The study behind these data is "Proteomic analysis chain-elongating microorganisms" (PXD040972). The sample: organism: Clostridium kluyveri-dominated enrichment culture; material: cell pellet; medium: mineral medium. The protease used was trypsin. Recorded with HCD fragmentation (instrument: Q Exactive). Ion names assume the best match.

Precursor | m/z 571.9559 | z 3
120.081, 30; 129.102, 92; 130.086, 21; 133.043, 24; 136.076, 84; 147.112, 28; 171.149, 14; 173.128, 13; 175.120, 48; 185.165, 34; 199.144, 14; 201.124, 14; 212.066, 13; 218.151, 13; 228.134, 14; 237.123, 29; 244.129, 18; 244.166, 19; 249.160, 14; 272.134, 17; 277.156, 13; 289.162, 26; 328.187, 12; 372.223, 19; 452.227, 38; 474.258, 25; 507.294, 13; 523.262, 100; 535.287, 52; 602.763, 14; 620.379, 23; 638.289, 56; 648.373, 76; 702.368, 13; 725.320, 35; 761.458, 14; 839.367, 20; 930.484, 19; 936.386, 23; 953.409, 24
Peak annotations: 136.076 (Y immonium) | 175.120 (y1) | 228.134 (internal LN) | 244.129 (internal SGV) | 249.160 (internal YI-CO) | 272.134 (y2-NH3) | 277.156 (internal YI) | 289.162 (y2) | 372.223 (b4) | 452.227 (y3) | 507.294 (a5) | 523.262 (y4) | 535.287 (b5) | 620.379 (a6) | 638.289 (y5) | 648.373 (b6) | 725.320 (y6) | 761.458 (b7) | 839.367 (y7) | 936.386 (y8-NH3) | 953.409 (y8)
Sequence: KSGVYILNNSDAYNR
Match confidence: 99%
PTMs: none
Chemical formula: C74H116N22O25
Calculated monoisotopic mass: 1712.8482 Da
Bonds covered: 11 of 14
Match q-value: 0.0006
Observed mass: 1712.846 Da